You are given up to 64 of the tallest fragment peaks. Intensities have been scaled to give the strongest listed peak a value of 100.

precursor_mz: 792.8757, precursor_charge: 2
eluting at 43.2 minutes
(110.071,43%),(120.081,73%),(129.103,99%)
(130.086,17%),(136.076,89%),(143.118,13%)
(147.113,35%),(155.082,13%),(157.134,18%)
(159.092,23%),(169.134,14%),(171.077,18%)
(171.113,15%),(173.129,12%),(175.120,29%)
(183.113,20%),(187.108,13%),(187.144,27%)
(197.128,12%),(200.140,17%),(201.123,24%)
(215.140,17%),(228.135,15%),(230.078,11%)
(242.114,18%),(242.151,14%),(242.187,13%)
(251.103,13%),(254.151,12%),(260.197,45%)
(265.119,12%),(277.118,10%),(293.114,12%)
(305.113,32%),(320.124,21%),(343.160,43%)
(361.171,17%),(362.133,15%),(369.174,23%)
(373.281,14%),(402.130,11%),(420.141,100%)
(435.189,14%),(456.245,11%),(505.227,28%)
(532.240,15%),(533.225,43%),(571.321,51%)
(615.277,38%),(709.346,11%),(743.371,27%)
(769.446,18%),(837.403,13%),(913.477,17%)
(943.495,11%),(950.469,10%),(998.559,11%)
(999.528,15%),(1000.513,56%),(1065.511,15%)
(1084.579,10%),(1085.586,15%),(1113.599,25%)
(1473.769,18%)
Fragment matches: 175.120 = y1, 709.346 = y5, 837.403 = y6, 1065.511 = y8, 320.124 = b3, 120.081 = imm(F), 136.076 = imm(Y), 159.092 = imm(W)
ID: FDGSIDLQANWYR
Estimated confidence: 99%
Alternative assignments: n/a
Mods: none | Formula: C72H101N19O22 | Monoisotopic mass: 1583.7369 Da | Share of listed intensity explained: 18% | Backbone bonds with an ion: 5 of 12 | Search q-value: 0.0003 | From protein: Reelin (RELN, P78509) | Protein positions: 1610-1622 | Order taken from the database: F1-G3, S4-I5, D6-L7, A9-Y12

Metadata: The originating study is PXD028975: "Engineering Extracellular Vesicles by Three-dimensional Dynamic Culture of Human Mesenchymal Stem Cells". The sample originates from Homo sapiens. Sample conditions: strain: primary bone marrow mesenchymal stem cells; material: extracellular vesicles from conditioned medium; treatment: 3D dynamic aggregate culture; medium: alpha-MEM with 10% EV-depleted fetal bovine serum; extract: PEG precipitation, S-trap digest, high pH reversed-phase fractionation. Proteins were digested with trypsin. Run on Q Exactive HF.